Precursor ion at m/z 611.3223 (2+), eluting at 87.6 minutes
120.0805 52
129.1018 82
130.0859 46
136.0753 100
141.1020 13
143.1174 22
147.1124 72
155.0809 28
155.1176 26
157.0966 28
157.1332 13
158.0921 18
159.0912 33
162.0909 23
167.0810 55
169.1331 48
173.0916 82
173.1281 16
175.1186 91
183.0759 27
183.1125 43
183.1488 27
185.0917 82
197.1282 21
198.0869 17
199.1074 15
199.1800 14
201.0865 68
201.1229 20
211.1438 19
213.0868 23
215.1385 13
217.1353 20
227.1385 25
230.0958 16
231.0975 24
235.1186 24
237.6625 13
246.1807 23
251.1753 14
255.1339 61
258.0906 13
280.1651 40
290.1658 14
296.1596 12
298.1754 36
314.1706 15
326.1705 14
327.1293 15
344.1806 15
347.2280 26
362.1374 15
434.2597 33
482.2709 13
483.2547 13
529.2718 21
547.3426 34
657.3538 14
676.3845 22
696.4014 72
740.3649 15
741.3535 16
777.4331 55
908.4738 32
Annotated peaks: 147.1124 is y1 +K; 246.1807 is y2 +V; 347.2280 is y3 +T; 434.2597 is y4 +S; 547.3426 is y5 +L; 676.3845 is y6 +E; 777.4331 is y7 +T; 908.4738 is y8 +M; 201.0865 is b2 +EA; 314.1706 is b3 +L; 129.1018 is y1-H2O; 130.0859 is y1-NH3; 183.0759 is b2-H2O; 296.1596 is b3-H2O; 173.0916 is a2; 326.1705 is internal-TEL-H2O; 344.1806 is internal-TEL; 362.1374 is internal-MTE
Peptide candidates:
1. EALMTELSTVK (confident, 99%)
Modified residues: none | Formula: C52H92N12O19S | Mass error: -1.8 ppm | Bonds covered: 9 of 10 | Precursor neutral mass: 1220.630 Da | Order not fixed by the main ion series: E1-A2

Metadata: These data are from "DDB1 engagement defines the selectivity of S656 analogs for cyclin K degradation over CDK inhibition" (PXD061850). Sample organism: Homo sapiens. Conditions of this sample: strain: OCI-AML5; material: cells. enzyme=trypsin. Note that the data were acquired on Q Exactive HF with HCD fragmentation.